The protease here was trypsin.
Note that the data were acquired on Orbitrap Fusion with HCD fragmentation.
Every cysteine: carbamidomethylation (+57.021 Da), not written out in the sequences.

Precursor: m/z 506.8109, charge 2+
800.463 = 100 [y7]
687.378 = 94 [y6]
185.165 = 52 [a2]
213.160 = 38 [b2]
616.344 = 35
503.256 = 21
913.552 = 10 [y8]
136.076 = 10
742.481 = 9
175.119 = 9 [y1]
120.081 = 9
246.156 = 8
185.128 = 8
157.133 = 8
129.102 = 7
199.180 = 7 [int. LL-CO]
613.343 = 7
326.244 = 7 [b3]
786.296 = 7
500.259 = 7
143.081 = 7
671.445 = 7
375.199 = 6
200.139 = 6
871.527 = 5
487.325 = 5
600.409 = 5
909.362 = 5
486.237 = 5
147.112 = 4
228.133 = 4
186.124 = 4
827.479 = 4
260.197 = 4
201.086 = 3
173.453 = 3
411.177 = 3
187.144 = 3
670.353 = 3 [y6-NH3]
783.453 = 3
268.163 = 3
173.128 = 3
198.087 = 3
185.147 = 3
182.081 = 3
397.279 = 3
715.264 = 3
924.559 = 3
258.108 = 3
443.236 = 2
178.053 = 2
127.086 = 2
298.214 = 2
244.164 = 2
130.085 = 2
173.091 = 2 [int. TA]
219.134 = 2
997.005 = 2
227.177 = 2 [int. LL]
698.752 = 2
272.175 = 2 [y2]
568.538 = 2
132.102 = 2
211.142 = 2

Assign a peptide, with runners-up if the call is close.
  VLLKTADPR, probability 0.90

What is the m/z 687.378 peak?
The peak at m/z 687.378 comes from y6, that is, the last 6 residues (KTADPR), charge 1+.